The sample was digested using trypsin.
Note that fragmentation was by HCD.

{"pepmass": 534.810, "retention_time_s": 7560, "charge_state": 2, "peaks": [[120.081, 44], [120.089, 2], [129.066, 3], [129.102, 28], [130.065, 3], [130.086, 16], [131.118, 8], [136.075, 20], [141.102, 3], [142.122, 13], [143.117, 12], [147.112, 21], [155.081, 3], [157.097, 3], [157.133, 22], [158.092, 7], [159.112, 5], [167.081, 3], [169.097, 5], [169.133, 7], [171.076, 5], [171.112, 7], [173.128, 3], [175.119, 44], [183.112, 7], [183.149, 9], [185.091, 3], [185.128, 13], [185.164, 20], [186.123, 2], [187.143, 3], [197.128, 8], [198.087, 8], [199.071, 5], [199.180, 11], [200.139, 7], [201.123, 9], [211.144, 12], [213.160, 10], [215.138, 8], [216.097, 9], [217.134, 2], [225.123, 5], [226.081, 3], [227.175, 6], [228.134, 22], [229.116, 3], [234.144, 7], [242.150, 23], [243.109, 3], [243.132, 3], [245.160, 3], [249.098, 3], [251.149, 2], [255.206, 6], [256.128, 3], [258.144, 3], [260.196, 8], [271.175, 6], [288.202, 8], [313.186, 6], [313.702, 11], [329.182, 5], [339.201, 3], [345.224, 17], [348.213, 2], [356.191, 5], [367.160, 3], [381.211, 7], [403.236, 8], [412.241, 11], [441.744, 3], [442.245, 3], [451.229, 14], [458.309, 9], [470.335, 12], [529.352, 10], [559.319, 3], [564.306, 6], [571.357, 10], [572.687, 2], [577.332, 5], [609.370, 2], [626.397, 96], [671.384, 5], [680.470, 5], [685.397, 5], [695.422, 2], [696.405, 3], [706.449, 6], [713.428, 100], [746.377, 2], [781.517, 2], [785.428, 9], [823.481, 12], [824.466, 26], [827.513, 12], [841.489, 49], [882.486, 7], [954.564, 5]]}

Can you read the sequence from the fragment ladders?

Precursor record: m/z 534.810 | charge 2+ | neutral mass 1067.605 Da.

Stepping through the y ions from the C-terminus, beginning from water plus a proton (19.018):
y1 175.119: +156.101 = R
y2 288.202: +113.083 = L/I
y3 345.224: +57.022 = G
y4 458.309: +113.085 = L/I
y5 529.352: +71.043 = A
y6 626.397: +97.045 = P
y7 713.428: +87.031 = S
y8 841.489: +128.061 = Q
y9 954.564: +113.075 = L/I
Taking the last y ion from MH+ leaves 114.05 = perhaps N, or G + G

b series | from N-terminus | start H+ (1.007):
b2 228.134: +227.127 = a gap that may be A + R, or L/I + N, or Q + V (this step gives no order)
b3 356.191: +128.057 = Q

The steps fix [114.05 Da]LQSPALGLR, where a mass stands for residues that they leave open. Leu and Ile weigh the same, so both are written L.

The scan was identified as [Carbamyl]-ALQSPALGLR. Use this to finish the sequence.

114.05 Da is [Carbamyl]-A, whose residues add up to 114.043.
Total: 1067.609 Da calculated, 1067.605 Da from the precursor.

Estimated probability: 99%
Interpreted peaks: 713.428 = y7, 626.397 = y6, 841.489 = y8, 175.119 = y1, 824.466 = y8-NH3, 242.150 = internal-LQ, 228.134 = b2, 157.133 = internal-AL-CO, 345.224 = y3, 185.128 = internal-AL, 823.481 = y8-H2O, 143.117 = internal-LG-CO, 412.241 = y8-H2O 2+, 313.702 = y6 2+, 529.352 = y5, 216.097 = internal-QS, 458.309 = y4, 288.202 = y2, 198.087 = internal-QS-H2O, 171.112 = internal-LG, 158.092 = y1-NH3, 200.139 = a2, 271.175 = y2-NH3, 356.191 = b3, 169.097 = internal-PA, 954.564 = y9, 329.182 = internal-LQS, 141.102 = internal-PA-CO, 157.097 = internal-SP-CO, 167.081 = internal-SP-H2O, 256.128 = internal-SPA, 696.405 = y7-NH3, 339.201 = internal-PALG, 185.091 = internal-SP, 695.422 = y7-H2O, 609.370 = y6-NH3, 348.213 = y7-H2O 2+